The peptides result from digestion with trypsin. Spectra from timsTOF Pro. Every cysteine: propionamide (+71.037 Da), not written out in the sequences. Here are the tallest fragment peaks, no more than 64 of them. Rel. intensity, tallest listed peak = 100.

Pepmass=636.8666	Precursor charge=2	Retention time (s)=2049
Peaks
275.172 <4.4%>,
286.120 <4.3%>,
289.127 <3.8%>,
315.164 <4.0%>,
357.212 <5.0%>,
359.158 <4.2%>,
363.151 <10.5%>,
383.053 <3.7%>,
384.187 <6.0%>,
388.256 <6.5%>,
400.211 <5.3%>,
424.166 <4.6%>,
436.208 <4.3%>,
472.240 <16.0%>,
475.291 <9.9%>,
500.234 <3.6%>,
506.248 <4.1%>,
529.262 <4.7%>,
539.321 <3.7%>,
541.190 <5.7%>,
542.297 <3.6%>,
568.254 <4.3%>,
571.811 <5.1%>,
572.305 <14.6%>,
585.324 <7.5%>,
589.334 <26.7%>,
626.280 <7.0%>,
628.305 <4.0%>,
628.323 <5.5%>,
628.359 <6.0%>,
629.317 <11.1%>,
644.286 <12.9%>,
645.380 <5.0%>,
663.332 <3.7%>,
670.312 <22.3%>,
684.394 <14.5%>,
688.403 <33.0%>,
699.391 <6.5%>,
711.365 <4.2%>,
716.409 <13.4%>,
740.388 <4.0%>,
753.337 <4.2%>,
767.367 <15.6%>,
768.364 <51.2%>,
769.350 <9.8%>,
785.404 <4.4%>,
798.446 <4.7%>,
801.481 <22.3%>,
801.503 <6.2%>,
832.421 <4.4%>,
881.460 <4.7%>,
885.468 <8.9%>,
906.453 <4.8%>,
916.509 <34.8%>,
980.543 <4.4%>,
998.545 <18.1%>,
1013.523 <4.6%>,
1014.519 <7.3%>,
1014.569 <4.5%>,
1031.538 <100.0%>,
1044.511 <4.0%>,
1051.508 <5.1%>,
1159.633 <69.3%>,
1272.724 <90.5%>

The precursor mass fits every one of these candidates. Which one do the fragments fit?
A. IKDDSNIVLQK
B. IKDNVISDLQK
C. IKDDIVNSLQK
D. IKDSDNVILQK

C fits best. Match counts for b and y ions: 10 for A, 8 for B, 15 for C and 8 for D.

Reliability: 99%
Labelled peaks: 275.172 y2 +QK | 388.256 y3 +L | 475.291 y4 +S | 589.334 y5 +N | 688.403 y6 +V | 801.481 y7 +I | 916.509 y8 +D | 1031.538 y9 +D | 1159.633 y10 +K | 357.212 b3 +IKD | 472.240 b4 +D | 585.324 b5 +I | 684.394 b6 +V | 885.468 b8 +NS | 998.545 b9 +L | 572.305 y5-NH3 | 1013.523 y9-H2O | 1014.519 y9-NH3 | 571.811 y10-NH3++ | 980.543 b9-H2O | 1272.724 precursor | 315.164 int NSL | 359.158 int KDD